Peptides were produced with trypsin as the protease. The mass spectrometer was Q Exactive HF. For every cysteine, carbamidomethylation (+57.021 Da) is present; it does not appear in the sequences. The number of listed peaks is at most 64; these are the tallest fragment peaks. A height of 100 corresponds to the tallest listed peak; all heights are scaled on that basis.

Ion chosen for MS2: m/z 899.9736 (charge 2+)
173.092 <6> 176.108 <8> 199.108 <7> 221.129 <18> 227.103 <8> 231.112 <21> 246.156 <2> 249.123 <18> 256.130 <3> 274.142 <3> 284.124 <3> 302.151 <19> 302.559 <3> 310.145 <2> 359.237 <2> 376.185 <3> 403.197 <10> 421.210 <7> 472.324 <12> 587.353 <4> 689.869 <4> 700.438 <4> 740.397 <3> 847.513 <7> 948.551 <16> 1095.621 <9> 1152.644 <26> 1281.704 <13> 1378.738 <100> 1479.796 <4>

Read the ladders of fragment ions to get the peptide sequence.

From precursor m/z 899.9736 and charge 2+, the neutral mass comes to 1797.933 Da.

y series, read from the C-terminus, beginning at water plus a proton (19.018):
y2 246.156: +227.138 = tentatively A + R, or L/I + N, or Q + V, order unknown
y3 359.237: +113.081 = L/I
y4 472.324: +113.087 = L/I
y5 587.353: +115.029 = D
y6 700.438: +113.085 = L/I
y7 847.513: +147.075 = F
y8 948.551: +101.038 = T
y9 1095.621: +147.070 = F
y10 1152.644: +57.023 = G
y12 1378.738: +226.094 = tentatively E + P, order unknown
y13 1479.796: +101.058 = T
What remains between the final y ion and the whole peptide (MH+)? 319.14 = a stretch of undetermined residues

b ladder (N-terminus first), start = proton (1.007):
b2 249.123: +248.116 = tentatively F + T, order unknown
b4 421.210: +172.087 = tentatively A + T, order unknown

Joining the ladders at b 249.123 and y 1479.796: 71.03 = A

Result: (248.116 Da)AT(226.094 Da)GFTFLDLL(227.138 Da), incomplete where a mass is shown. L is written for L/I.

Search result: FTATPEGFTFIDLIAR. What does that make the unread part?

248.116: FT, 248.116 by calculation
226.094: PE, 226.095 by calculation
227.138: AR, 227.138 by calculation
Calculated mass 1797.930 Da; observed 1797.933 Da.

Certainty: 99%
Ions assigned: 246.156 (y(2) +AR); 359.237 (y(3) +I); 472.324 (y(4) +L); 587.353 (y(5) +D); 700.438 (y(6) +I); 847.513 (y(7) +F); 948.551 (y(8) +T); 1095.621 (y(9) +F); 1152.644 (y(10) +G); 1378.738 (y(12) +PE); 689.869 (y(12)²⁺); 1479.796 (y(13) +T); 740.397 (y(13)²⁺); 249.123 (b(2) +FT); 421.210 (b(4) +AT); 231.112 (b(2)-H2O); 302.151 (b(3)-H2O); 403.197 (b(4)-H2O); 221.129 (a(2)); 173.092 (TA internal); 199.108 (TP internal); 227.103 (PE internal); 256.130 (TAT-H2O internal); 274.142 (TAT internal); 284.124 (PEG internal); 376.185 (FID internal)